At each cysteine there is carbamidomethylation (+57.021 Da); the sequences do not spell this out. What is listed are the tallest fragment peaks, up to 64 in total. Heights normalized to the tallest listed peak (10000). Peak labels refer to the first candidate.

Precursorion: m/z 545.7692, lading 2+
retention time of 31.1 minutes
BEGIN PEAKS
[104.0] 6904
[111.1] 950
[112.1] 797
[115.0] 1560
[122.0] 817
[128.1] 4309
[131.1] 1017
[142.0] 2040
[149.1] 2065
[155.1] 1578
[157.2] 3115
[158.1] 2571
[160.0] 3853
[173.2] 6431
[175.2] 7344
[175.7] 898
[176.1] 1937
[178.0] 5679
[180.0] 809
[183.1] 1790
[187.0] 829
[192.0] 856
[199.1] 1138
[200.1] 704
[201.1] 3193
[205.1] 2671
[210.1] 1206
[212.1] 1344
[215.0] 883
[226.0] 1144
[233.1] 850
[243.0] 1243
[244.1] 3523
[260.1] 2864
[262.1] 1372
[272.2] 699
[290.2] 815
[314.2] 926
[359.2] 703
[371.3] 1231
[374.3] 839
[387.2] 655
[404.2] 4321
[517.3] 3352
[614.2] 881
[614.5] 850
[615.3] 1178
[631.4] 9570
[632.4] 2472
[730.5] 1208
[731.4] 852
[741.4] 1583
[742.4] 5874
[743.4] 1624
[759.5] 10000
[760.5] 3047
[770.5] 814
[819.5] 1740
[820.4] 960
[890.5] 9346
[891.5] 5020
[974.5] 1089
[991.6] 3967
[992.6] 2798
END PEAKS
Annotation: y_1 at 175.2; y_6 at 631.4; y_7 at 730.5; y_8 at 890.5; b_2 at 201.1; b_5 at 517.3; y_1-H2O at 157.2; y_2-NH3 at 272.2; b_2-H2O at 183.1; a_2 at 173.2; y_6+i at 632.4; y_8+i at 891.5
What it could be:
* SLCVGVDANR (prob. 95%)
Mods: only the fixed ones
Formula: C43H75N15O16S
Theoretical neutral mass: 1089.5237 Da
Error: +0.1 ppm
Cleavages seen: 5 of 9
Precursor neutral mass: 1089.524 Da
Residues whose order the peaks leave open: S1-L2, V6-N9

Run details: Protein digestion was performed with trypsin. Fragmented using HCD. Fragments were measured at unit resolution, so match them within 0.5 m/z.